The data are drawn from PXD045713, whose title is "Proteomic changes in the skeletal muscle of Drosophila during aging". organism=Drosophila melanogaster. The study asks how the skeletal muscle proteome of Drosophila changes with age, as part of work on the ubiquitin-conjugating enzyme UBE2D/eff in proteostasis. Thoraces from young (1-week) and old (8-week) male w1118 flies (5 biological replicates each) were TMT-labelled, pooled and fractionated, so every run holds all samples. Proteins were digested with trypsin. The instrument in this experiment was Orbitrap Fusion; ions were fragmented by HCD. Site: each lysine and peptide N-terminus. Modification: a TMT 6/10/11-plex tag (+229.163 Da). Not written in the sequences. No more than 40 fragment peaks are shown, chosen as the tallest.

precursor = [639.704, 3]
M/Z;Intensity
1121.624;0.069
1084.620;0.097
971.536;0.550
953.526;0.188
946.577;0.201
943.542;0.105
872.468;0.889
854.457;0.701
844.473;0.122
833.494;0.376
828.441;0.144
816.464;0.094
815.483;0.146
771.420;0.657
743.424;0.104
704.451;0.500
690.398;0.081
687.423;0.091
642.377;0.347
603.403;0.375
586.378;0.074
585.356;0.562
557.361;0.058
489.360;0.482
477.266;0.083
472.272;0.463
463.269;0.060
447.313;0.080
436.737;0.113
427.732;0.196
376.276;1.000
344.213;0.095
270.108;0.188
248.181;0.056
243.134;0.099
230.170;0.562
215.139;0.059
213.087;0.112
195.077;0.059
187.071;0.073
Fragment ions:
y(1): 376.276
y(2): 489.360
y(3): 603.403
y(4): 704.451
y(5): 833.494
y(6): 946.577
b(1): 344.213
b(2): 472.272
b(3): 585.356
b(4): 642.377
b(5): 771.420
b(6): 872.468
b(7): 971.536
b(8): 1084.620
y(3)-NH3: 586.378
y(4)-NH3: 687.423
y(5)-H2O: 815.483
y(5)-NH3: 816.464
b(6)-H2O: 854.457
b(7)-H2O: 953.526
a(3): 557.361
a(5): 743.424
a(6): 844.473
a(7): 943.542
GE internal: 187.071
IE-CO internal: 215.139
IE internal: 243.134
whole tag: 230.170
Leading candidate: NQLGETVIETNLK
P(correct): 90%
Competing matches: none found
Modified residues: only the fixed ones | Molecular formula: C78[13C]8H147N19[15N]2O27 | Matched intensity: 88% | Taxon: Drosophila melanogaster | Observed mass: 1916.090 Da | Order not shown by the fragments: none